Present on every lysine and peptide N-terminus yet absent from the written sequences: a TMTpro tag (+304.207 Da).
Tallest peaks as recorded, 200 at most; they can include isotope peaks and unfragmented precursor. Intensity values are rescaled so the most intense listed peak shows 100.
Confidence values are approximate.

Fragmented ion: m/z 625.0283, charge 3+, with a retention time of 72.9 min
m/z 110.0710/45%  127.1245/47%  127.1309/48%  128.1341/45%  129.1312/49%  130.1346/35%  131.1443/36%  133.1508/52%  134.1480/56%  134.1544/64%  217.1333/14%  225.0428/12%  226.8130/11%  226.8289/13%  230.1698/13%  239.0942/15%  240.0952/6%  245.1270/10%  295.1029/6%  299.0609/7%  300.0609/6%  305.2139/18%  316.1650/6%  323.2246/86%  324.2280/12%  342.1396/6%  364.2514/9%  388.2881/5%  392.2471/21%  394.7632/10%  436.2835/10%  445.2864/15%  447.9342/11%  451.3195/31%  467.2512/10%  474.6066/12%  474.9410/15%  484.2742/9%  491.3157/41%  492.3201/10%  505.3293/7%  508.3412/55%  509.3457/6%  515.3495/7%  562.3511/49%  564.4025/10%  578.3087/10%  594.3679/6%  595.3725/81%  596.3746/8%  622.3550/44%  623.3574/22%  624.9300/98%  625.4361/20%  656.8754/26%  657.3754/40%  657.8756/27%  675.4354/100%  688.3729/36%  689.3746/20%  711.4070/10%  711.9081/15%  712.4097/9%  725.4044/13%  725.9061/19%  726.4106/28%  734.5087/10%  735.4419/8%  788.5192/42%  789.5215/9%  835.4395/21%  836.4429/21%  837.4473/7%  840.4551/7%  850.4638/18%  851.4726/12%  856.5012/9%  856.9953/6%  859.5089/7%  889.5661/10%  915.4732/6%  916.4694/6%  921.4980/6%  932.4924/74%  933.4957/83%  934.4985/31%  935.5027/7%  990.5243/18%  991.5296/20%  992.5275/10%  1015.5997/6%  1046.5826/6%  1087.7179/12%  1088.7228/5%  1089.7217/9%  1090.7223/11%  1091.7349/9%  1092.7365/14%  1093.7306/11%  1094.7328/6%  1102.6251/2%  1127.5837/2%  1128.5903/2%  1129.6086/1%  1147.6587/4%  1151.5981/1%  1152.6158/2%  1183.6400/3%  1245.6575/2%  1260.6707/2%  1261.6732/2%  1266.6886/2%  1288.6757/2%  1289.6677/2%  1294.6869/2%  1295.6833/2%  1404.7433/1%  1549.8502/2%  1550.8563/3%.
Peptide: SLGLLTGSNMSGK
Confidence in the match: very high, 99%
PTMs: only the fixed ones
Error: -0.3 ppm
Explained intensity: 43%
Cleavages seen: 11 of 12
Species: Bdellovibrio bacteriovorus
Fragment ions: y1 = 451.3195, y2 = 508.3412, y3 = 595.3725, y4 = 726.4106, y5 = 840.4551, b1 = 392.2471, b2 = 505.3293, b3 = 562.3511, b4 = 675.4354, b5 = 788.5192, b6 = 889.5661, b9 = 1147.6587, y2-NH3 = 491.3157, y10-NH3 = 1294.6869, b8-H2O = 1015.5997, b12-H2O = 1404.7433, a1 = 364.2514, intact tag = 305.2139, reporter = 127.1245, reporter = 127.1309, reporter = 128.1341, reporter = 129.1312, reporter = 130.1346, reporter = 131.1443, reporter = 133.1508, reporter = 134.1480, reporter = 134.1544, y2-NH3+i = 492.3201, y2+i = 509.3457, y3+i = 596.3746, b5+i = 789.5215, y10-NH3+i = 1295.6833

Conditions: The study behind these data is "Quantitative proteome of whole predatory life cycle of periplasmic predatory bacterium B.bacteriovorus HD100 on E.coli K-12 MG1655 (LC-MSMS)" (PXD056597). Sample organism: Bdellovibrio bacteriovorus HD100. Conditions of this sample: strain: HD100 and K-12 MG1655; material: cell pellet; genotype: wild type; medium: Ca/HEPES buffer. Digest: trypsin. MS/MS acquired on Orbitrap Fusion Lumos.